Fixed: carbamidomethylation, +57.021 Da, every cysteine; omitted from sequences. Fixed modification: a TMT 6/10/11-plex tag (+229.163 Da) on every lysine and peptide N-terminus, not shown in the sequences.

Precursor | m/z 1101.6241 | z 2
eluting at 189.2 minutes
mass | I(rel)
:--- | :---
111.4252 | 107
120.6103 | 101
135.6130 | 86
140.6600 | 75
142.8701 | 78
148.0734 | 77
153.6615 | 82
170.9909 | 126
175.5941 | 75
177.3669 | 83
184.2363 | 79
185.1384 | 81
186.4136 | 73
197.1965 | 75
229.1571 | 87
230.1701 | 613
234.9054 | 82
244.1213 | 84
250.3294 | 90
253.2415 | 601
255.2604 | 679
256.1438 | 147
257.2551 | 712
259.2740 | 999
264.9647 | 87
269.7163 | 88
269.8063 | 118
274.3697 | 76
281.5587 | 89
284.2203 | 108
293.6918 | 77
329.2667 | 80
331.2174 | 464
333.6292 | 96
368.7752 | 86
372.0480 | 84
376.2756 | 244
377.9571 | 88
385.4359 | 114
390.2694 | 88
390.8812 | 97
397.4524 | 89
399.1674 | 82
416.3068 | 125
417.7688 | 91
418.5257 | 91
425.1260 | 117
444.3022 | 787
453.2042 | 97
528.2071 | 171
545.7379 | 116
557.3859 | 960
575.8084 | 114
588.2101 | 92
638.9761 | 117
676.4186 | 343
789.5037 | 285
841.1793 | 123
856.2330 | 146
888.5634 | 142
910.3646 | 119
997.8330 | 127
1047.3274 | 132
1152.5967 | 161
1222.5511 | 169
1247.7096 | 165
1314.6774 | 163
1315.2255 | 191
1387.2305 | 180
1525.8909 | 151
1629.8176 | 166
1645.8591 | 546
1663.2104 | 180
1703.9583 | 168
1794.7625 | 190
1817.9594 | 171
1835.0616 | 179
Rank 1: TILPWDEETVINSVK [confident, 99%]
Formula: C95[13C]8H166N20[15N]2O30
Error: -0.6 ppm
Matched intensity: 35%
Backbone bonds with an ion: 8 of 14
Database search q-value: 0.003
From protein: 2-oxoisovalerate dehydrogenase E1 component beta subunit (MGAL_10B068134, A0A8B6CTD7)
Order not shown by the fragments: P4-D6, E7-T9, N12-V14
Explained peaks:
376.2756  y1 +K
676.4186  y4 +NSV
789.5037  y5 +I
888.5634  y6 +V
1247.7096  y9 +EET
1645.8591  y12 +PWD
331.2174  b1 +T
444.3022  b2 +I
557.3859  b3 +L
1314.6774  b9
416.3068  a2
399.1674  int. PWD
528.2071  int. PWDE
230.1701  whole tag

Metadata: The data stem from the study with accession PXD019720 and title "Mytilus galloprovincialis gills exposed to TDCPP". The sample was sourced from Mytilus galloprovincialis. Experimental condition: run type: fraction series; material: gills; mixed conditions: control, solvent control (acetone) and TDCPP 10 µg/L at 7 and 28 days; extract: high pH reversed-phase peptide fraction; fraction: fraction 5. Digestion was done with trypsin. Acquisition instrument: LTQ Orbitrap Elite.